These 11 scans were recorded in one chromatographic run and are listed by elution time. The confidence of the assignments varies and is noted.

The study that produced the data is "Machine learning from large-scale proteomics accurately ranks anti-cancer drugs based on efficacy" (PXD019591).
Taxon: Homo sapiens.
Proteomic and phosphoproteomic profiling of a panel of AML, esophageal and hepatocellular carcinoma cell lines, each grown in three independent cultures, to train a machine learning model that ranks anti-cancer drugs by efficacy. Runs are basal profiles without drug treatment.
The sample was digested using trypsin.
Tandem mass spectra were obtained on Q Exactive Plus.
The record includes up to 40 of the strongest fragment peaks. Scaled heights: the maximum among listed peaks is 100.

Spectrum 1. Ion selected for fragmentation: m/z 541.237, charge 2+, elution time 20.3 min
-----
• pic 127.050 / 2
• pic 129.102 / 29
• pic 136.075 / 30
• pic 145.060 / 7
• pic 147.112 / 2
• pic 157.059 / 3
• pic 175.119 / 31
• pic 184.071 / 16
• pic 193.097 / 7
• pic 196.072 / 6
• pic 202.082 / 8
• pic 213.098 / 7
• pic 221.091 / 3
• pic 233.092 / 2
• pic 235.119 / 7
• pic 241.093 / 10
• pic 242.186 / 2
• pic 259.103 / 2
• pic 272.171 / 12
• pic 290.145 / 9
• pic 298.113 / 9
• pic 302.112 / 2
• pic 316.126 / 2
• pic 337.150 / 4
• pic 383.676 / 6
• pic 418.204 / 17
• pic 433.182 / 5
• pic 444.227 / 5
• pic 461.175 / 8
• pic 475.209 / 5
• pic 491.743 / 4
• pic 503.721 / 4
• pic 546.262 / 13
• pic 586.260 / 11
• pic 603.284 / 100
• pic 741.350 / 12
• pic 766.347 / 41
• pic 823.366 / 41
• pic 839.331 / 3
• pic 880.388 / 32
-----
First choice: unassigned

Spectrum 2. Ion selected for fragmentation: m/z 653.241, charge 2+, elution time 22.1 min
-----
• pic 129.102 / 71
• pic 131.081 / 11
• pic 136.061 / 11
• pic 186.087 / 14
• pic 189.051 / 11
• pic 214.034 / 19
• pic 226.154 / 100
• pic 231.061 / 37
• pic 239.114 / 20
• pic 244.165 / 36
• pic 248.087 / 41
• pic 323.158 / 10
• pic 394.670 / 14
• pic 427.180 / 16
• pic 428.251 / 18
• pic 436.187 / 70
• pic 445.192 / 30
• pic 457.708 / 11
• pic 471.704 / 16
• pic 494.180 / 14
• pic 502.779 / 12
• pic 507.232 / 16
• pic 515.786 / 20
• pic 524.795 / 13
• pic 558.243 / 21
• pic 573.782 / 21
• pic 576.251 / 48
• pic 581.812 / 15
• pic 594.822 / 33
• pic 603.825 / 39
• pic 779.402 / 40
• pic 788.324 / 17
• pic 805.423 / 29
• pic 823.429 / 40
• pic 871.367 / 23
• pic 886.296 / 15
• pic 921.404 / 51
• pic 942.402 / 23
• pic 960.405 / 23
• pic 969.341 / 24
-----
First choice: HTGPNS[+79.9663]PDTAND - 99%
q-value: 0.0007
Marked peaks:
- 576.251: b6-H3PO4
- 248.087: y2
- 231.061: y2-NH3
- 445.192: b9-H3PO4++
- 969.341: b9-H2O
- 239.114: b2
- 788.324: b8-H3PO4
- 507.232: b5
- 494.180: b9++
- 394.670: b8-H3PO4++

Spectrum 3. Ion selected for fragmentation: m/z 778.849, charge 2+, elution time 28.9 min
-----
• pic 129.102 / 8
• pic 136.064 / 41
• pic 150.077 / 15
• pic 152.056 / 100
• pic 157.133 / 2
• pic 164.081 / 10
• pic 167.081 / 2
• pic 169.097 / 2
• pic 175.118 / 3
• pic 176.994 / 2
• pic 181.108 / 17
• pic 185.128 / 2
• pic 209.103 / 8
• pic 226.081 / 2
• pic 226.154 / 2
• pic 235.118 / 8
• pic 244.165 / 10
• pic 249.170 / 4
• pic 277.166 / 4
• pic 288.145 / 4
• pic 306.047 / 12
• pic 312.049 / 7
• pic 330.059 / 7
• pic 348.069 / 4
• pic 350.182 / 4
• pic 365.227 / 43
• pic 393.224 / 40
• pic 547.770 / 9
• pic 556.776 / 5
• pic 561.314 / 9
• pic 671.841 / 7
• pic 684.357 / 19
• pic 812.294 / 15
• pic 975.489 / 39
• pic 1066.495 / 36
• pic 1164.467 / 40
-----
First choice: ALAHPAPSPGSC[+57.0215]S[+79.9663]PK - 55%; alternatively ALAHPAPSPGS[+79.9663]C[+57.0215]SPK - 25%; alternatively ALAHPAPS[+79.9663]PGSC[+57.0215]SPK - 5%
Species: Homo sapiens
Marked peaks for the leading candidate:
- 365.227: a4
- 1164.467: y11
- 393.224: b4
- 1066.495: y11-H3PO4
- 812.294: y7
- 244.165: y2
- 561.314: b6
- 129.102: y1-H2O
- 226.154: y2-H2O
- 185.128: b2
- 157.133: a2

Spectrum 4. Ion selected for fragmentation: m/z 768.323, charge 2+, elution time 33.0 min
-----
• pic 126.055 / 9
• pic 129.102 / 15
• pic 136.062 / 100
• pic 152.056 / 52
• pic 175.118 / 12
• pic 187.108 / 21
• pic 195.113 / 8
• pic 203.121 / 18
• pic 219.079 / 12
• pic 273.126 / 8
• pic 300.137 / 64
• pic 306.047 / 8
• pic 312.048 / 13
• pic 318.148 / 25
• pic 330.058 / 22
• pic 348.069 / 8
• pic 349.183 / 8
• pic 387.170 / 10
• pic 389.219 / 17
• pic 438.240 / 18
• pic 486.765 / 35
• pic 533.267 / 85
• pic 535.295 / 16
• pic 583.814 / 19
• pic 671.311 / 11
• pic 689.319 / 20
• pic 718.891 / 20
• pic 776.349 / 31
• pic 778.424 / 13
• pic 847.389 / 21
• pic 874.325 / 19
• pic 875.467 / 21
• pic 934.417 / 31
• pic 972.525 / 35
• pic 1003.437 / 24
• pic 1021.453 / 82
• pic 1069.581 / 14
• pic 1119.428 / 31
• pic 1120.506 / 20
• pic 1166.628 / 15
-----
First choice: VSMVSSASSS[+79.9663]PSSSR - 85%; alternatively VSMVSSASS[+79.9663]SPSSSR - 10%
Species: Homo sapiens
Marked peaks for the leading candidate:
- 533.267: y5
- 1021.453: y11-H3PO4
- 300.137: b3-H2O
- 776.349: y8-H3PO4
- 1119.428: y11
- 934.417: y10-H3PO4
- 318.148: b3
- 847.389: y9-H3PO4
- 187.108: b2
- 689.319: y7-H3PO4
- 874.325: y8
- 219.079: internal SM
- 175.118: y1
- 349.183: y3

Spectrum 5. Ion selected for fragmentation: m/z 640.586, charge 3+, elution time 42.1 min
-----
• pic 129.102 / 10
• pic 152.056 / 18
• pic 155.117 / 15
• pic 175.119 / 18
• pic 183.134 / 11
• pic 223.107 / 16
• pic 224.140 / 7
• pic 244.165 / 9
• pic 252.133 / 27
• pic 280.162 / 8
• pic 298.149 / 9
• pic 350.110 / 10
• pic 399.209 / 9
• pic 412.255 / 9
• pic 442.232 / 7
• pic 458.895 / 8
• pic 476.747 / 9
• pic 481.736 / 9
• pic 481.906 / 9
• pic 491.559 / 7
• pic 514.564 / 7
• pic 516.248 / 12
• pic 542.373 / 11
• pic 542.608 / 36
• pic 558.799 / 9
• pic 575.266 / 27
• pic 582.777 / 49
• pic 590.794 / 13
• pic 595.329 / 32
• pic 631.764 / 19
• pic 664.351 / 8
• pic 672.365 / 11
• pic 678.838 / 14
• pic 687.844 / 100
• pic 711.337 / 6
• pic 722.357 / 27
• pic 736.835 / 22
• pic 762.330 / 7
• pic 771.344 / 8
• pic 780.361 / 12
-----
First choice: S[+79.9663]LS[+79.9663]PLGGRDDS[+79.9663]PVSHR - 90%
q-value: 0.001 | Species: Homo sapiens
Marked peaks:
- 687.844: y13-H3PO4++
- 582.777: y11-H3PO4++
- 595.329: y5
- 736.835: y13++
- 631.764: y11++
- 175.119: y1
- 350.110: b3-H3PO4
- 399.209: y3
- 771.344: y14-H3PO4++
- 664.351: y6-H3PO4
- 491.559: y13+++
- 762.330: y6

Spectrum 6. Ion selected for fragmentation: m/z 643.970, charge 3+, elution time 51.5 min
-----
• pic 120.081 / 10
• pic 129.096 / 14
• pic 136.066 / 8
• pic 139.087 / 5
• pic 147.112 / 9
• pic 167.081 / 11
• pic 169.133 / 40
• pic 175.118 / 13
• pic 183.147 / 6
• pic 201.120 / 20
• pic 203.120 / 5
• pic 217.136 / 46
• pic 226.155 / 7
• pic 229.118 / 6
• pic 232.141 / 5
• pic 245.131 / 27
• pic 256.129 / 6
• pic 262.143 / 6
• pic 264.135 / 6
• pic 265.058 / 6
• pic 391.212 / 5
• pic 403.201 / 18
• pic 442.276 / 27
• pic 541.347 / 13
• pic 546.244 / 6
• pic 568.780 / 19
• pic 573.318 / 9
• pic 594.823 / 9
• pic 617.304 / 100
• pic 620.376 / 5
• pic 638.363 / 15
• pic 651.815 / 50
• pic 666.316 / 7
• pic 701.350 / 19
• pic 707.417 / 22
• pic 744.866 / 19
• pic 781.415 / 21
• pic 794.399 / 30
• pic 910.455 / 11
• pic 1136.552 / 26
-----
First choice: IMVSVS[+79.9663]PPEEHAMPIGR - 99%
Species: Homo sapiens
Marked peaks:
- 617.304: y11++
- 651.815: y12-H3PO4++
- 217.136: a2
- 794.399: y15-H3PO4++
- 245.131: b2
- 442.276: y4
- 1136.552: y10
- 781.415: y7
- 568.780: y10++
- 744.866: y14-H3PO4++
- 701.350: y13-H3PO4++
- 175.118: y1
- 910.455: y8
- 573.318: y5
- 265.058: internal S[+79.9663]P
- 391.212: y7++
- 232.141: y2

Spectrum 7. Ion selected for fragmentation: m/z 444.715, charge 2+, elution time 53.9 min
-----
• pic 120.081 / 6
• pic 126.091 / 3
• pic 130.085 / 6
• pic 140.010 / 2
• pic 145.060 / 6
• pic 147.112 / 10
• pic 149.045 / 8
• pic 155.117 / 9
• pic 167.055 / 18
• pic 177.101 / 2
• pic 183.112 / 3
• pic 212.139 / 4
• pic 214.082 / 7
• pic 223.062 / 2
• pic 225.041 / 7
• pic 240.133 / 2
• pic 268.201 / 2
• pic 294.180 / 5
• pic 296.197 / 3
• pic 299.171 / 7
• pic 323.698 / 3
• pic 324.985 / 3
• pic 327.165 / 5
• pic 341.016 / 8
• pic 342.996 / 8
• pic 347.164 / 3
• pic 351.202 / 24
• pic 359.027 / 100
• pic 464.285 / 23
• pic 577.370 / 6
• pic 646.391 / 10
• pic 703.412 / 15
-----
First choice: SGS[+79.9663]LLGFK - 99%
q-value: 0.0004 | Species: Homo sapiens
Marked peaks:
- 351.202: y3
- 464.285: y4
- 703.412: y7-H3PO4
- 646.391: y6-H3PO4
- 147.112: y1
- 214.082: b3-H3PO4
- 130.085: y1-NH3
- 577.370: y5
- 120.081: imm(F)
- 145.060: b2
- 294.180: y2
- 327.165: b4-H3PO4
- 323.698: y6-H3PO4++

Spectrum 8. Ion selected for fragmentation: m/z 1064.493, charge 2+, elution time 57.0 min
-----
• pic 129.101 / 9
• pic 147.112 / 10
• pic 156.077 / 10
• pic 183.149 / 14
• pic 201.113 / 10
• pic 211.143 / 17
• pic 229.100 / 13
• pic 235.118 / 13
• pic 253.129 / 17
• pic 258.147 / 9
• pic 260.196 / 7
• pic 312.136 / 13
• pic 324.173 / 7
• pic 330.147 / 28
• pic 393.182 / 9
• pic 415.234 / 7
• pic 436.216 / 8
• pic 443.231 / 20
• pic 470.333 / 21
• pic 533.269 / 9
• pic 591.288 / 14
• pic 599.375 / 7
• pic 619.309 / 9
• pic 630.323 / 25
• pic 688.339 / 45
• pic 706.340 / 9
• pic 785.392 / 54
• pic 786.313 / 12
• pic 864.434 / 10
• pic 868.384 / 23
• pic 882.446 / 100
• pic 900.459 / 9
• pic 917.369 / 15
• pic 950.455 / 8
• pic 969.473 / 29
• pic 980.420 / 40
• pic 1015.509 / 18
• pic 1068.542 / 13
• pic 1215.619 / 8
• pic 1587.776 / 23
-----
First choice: IPMTPTSSFVSPPPPTAS[+79.9663]PH - 95%
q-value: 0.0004 | Species: Homo sapiens
Marked peaks:
- 882.446: y9-H3PO4
- 785.392: y8-H3PO4
- 688.339: y7-H3PO4
- 980.420: y9
- 969.473: y10-H3PO4
- 330.147: internal PMT
- 1587.776: y16-H3PO4
- 443.231: b4
- 1015.509: precursor-H3PO4++
- 211.143: b2
- 253.129: y2
- 591.288: y6-H3PO4
- 183.149: a2
- 312.136: internal PMT-H2O
- 235.118: y2-H2O
- 229.100: internal PM
- 1068.542: y11-H3PO4
- 786.313: y7
- 156.077: y1
- 619.309: internal PTSSFV
- 1215.619: y12-H3PO4
- 324.173: b3-H2O
- 415.234: a4

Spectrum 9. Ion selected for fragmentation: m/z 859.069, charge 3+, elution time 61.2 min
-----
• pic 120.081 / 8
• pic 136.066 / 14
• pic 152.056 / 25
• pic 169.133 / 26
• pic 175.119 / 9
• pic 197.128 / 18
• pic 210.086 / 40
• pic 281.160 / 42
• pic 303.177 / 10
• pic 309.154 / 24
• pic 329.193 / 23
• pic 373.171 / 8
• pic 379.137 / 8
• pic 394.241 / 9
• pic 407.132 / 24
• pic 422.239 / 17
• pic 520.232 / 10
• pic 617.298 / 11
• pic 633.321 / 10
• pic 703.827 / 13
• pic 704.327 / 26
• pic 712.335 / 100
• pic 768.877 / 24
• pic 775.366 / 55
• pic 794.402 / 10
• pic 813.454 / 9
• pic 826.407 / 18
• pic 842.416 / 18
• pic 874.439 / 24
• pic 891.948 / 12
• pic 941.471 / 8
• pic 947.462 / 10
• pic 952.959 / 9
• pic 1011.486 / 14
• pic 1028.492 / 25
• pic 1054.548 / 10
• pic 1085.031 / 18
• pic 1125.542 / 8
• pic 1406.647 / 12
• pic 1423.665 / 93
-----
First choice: none found

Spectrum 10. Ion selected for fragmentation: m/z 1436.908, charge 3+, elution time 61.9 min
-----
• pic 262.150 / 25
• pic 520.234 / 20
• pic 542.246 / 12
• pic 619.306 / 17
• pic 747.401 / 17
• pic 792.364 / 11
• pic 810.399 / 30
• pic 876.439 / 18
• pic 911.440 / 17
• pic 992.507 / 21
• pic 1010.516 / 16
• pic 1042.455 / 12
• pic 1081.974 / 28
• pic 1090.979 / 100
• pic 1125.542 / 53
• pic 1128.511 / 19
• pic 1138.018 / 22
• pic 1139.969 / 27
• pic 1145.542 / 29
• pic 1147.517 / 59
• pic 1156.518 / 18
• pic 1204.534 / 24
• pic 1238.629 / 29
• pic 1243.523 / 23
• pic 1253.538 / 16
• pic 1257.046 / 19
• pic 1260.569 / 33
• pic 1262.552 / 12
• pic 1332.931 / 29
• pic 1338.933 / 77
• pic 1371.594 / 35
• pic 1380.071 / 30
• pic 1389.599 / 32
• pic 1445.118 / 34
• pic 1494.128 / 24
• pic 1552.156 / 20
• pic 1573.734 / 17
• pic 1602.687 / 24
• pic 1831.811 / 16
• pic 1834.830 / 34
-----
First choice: SLEETLHTVDLS[+79.9663]S[+79.9663]DDDLPHDEEALEDS[+79.9663]AEEKVEESR - 95%
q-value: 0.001 | Species: Homo sapiens
Marked peaks:
- 1090.979: y19-H3PO4++
- 1147.517: y20-H3PO4++
- 1125.542: b10
- 1260.569: y11-H3PO4
- 1389.599: y12-H3PO4
- 810.399: b7
- 1238.629: b11
- 1145.542: y10-H3PO4
- 1139.969: y19++
- 262.150: y2
- 1243.523: y10
- 992.507: b9-H2O
- 520.234: y4
- 876.439: y7
- 747.401: y6
- 619.306: y5
- 911.440: b8
- 1573.734: y14-H3PO4
- 1831.811: y16-H3PO4
- 1010.516: b9
- 542.246: b5-H2O
- 1042.455: y18-H3PO4++
- 1262.552: y22-H3PO4++

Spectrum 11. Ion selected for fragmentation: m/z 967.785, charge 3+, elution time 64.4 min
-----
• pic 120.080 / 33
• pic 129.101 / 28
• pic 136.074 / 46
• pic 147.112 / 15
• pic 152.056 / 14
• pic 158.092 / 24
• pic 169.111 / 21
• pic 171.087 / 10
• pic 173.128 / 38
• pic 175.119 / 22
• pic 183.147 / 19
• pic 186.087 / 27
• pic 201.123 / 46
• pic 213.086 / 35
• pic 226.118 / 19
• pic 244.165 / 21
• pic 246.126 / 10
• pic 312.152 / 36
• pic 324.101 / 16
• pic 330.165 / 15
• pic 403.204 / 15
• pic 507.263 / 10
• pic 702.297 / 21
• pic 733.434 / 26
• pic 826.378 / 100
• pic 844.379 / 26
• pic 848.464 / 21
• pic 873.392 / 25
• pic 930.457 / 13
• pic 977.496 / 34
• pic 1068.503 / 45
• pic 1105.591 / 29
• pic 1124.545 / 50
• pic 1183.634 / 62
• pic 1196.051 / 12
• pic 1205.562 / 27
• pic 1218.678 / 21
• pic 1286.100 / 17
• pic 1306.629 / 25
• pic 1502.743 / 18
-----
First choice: NASTSTSVINVTGS[+79.9663]PVTTFLAASTHDDK - 45%; alternatively NASTS[+79.9663]TSVINVTGSPVTTFLAASTHDDK - 15%; alternatively NAS[+79.9663]TSTSVINVTGSPVTTFLAASTHDDK - 10%; alternatively NASTSTS[+79.9663]VINVTGSPVTTFLAASTHDDK - 5%
Marked peaks for the leading candidate:
- 826.378: y8-H2O
- 1068.503: y20-H2O++
- 120.080: imm(F)
- 129.101: y1-H2O
- 1205.562: y11
- 186.087: b2
- 844.379: y8
- 1306.629: y12
- 158.092: a2
- 702.297: y6
- 1502.743: y14
- 147.112: y1
Further peaks fit a co-eluting peptide: ETVYC[+57.0215]LNDDDETEVLKEDIIQGFR/3 at m/z 967.79, with y1 175.119, b3 330.165, y4 507.263, y6 733.434, y7 848.464, y8 977.496, y9 1105.591, y10 1218.678